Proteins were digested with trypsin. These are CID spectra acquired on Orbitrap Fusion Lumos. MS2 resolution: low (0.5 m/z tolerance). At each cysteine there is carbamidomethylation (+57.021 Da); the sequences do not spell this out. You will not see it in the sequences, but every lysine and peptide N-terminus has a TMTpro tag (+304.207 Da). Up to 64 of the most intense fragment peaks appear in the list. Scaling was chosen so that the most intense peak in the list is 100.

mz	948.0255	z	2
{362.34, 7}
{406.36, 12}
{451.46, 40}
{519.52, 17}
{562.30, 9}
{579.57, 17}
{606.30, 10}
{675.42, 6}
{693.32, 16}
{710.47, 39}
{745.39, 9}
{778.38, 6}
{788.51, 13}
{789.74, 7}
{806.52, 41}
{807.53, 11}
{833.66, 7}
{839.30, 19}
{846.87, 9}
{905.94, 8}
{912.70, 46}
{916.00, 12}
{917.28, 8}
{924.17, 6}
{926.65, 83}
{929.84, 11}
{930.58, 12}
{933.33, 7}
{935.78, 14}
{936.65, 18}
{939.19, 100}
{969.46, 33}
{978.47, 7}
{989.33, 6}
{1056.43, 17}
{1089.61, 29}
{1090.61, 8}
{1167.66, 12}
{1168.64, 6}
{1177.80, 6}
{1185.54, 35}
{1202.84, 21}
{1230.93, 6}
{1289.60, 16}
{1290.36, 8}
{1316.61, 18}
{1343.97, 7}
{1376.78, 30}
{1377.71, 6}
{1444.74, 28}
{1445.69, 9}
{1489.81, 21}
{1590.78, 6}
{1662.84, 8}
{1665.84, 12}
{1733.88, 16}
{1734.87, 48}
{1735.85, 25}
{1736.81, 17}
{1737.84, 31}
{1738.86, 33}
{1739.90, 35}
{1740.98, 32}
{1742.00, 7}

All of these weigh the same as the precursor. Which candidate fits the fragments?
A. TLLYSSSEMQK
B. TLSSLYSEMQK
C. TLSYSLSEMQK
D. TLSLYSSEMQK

B fits best. Looking at matched b and y ions, we get 15 for A, 21 for B, 17 for C and 17 for D.

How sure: 0.99
Annotation: y1+ 451.46; y2+ 579.57; y3+ 710.47; y4+ 839.30; y5+ 926.65; y6+ 1089.61; y7+ 1202.84; y8+ 1289.60; y9+ 1376.78; y10+ 1489.81; y10++ 745.39; b1+ 406.36; b2+ 519.52; b3+ 606.30; b4+ 693.32; b5+ 806.52; b6+ 969.46; b7+ 1056.43; b8+ 1185.54; b9+ 1316.61; b10+ 1444.74; y2-NH3+ 562.30; b4-H2O+ 675.42; b5-H2O+ 788.51; b8-H2O+ 1167.66; parent-H2O++ 939.19; b5+ iso1 807.53; y6+ iso1 1090.61; b8-H2O+ iso1 1168.64; y9+ iso1 1377.71; b10+ iso1 1445.69